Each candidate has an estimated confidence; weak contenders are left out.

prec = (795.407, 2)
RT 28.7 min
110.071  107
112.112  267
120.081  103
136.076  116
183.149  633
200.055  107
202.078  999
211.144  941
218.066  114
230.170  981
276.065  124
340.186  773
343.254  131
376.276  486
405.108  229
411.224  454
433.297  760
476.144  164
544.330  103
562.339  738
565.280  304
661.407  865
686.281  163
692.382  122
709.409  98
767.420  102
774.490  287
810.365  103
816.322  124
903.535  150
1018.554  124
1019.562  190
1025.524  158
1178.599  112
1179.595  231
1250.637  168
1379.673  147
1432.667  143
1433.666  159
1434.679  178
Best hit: (+229.16)-YGDMNAGFEK(+229.16) [moderate, 80%]; alternatively (+229.16)-YGDMNAFGEK(+229.16) [very low, 10%]
The order of two neighbouring residues is in doubt.
Assigned peaks, assuming the first: 120.081 = imm. F; 136.076 = imm. Y; 230.170 = intact tag; 376.276 = y1; 565.280 = b3; 692.382 = y4-NH3; 709.409 = y4; 810.365 = b5; 1025.524 = y7

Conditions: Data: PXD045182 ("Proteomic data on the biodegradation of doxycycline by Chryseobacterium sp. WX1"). The origin of the sample is Chryseobacterium sp. P567. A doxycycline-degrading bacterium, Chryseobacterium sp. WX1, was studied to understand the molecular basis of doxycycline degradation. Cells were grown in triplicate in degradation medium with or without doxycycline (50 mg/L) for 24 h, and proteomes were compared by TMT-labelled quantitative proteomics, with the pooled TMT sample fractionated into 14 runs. Sample details: strain: WX1; material: cells; time: 24 h; medium: doxycycline degradation medium. Enzymatic digestion was performed using trypsin. Instrument: Orbitrap Exploris 480; fragmentation: HCD.